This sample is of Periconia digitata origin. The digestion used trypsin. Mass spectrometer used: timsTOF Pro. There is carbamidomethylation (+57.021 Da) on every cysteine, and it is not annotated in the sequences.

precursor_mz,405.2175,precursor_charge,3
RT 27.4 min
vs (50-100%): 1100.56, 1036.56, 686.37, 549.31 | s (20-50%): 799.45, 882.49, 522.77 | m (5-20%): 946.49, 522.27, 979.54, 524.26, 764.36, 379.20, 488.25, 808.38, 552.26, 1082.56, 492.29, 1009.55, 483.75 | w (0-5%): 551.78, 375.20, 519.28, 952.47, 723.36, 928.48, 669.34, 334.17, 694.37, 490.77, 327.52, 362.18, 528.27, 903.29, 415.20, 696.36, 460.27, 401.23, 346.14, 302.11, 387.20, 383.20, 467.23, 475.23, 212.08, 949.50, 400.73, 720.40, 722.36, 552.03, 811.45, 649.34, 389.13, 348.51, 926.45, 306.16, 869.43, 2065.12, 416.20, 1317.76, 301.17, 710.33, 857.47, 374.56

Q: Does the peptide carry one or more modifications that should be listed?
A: Yes, it bears oxidation on M4.

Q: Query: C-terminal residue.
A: The residue is arginine (R).

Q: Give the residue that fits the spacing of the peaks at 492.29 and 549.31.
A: The step is 57.02; glycine (G) has residue mass 57.02 and matches it.

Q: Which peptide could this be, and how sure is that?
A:
1) IGPM(ox)LHGLFGR (confident)

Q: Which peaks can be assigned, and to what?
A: {"1100.56": "y10", "1036.56": "y10-64", "686.37": "y6", "549.31": "y5", "799.45": "y7", "882.49": "y8-64", "946.49": "y8", "522.27": "y9^2+", "979.54": "y9-64", "379.20": "y3", "492.29": "y4", "375.20": "GLFG internal", "669.34": "y6-17", "694.37": "a7", "362.18": "y3-17", "415.20": "b4", "387.20": "a4", "722.36": "b7"}

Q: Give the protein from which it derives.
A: Cytochrome c (PDIGIT_LOCUS12713, A0A9W4UR09), residues 81 to 91.

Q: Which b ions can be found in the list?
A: b4 and b7.